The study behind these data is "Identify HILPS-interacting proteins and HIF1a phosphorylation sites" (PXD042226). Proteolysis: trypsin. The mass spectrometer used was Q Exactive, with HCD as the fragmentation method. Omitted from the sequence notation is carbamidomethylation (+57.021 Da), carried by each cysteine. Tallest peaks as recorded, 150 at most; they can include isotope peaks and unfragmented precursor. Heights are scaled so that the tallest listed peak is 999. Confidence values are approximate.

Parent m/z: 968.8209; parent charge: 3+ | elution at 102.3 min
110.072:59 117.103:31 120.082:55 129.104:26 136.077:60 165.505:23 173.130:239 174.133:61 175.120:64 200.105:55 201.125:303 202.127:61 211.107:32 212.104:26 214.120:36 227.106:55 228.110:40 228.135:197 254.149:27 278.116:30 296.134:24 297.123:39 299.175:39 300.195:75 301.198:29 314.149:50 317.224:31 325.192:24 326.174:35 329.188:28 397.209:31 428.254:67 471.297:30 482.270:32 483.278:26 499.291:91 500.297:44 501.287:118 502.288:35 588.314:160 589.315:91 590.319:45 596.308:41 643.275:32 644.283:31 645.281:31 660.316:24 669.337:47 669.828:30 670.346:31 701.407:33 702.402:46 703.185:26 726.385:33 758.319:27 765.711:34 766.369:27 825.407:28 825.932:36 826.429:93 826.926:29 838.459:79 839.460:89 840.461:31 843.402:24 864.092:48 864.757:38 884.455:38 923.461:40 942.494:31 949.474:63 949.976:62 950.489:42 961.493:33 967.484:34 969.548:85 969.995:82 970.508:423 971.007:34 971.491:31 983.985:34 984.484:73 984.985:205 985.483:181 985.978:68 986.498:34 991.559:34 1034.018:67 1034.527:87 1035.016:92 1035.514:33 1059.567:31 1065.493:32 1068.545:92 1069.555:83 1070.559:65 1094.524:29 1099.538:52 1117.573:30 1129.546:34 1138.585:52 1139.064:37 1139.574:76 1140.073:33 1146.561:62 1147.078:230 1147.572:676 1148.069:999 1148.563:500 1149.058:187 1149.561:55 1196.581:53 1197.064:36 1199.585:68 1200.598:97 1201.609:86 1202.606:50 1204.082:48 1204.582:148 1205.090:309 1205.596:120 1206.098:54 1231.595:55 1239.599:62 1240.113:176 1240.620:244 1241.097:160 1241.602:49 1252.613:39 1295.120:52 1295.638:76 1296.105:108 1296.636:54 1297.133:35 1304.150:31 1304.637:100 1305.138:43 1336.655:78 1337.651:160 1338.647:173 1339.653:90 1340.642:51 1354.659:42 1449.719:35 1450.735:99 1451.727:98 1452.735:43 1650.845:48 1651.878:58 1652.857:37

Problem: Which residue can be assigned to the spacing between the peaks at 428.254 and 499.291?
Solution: Gap 71.037: alanine (A), residue mass 71.037.

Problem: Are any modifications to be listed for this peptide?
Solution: Yep: deamidation on Q19.

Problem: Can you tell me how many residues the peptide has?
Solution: 26 amino acid residues.

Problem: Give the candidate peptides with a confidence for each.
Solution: SLVQANPEVAMDSIIHMTQ[Deamidated]HISPTQR
Match probability: 0.98

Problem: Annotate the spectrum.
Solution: 110.072 = immonium H | 173.130 = a2+ | 174.133 = a2+ isotope | 175.120 = y1+ | 201.125 = b2+ | 202.127 = b2+ isotope | 299.175 = int VQA | 300.195 = b3+ | 301.198 = b3+ isotope | 314.149 = int QAN | 326.174 = int PEV | 397.209 = int PEVA | 428.254 = b4+ | 471.297 = a5+ | 482.270 = b5-NH3+ | 499.291 = b5+ | 500.297 = b5+ isotope | 501.287 = y4+ | 502.288 = y4+ isotope | 588.314 = y5+ | 589.315 = y5+ isotope | 590.319 = y5+ 2nd isotope | 596.308 = b6-NH3+ | 660.316 = y11-NH3++ | 701.407 = y6+ | 838.459 = y7+ | 983.985 = y17++ | 984.484 = y17++ isotope | 1034.018 = b19++ | 1034.527 = b19++ isotope | 1068.545 = y9+ | 1069.555 = y9+ isotope | 1070.559 = y9+ 2nd isotope | 1146.561 = y20++ | 1199.585 = y10+ | 1200.598 = y10+ isotope | 1201.609 = y10+ 2nd isotope | 1202.606 = y10+ 3rd isotope | 1336.655 = y11+ | 1452.735 = precursor++

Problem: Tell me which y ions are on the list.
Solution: y1, y4, y5, y6, y7, y9, y10, y11, y17 and y20.

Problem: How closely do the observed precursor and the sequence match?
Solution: The calculated value is m/z 968.8163, and the resulting error is +4.8 ppm.

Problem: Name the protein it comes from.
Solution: Acetyl-CoA carboxylase 1 (ACACA, Q13085), residues 2306 to 2331.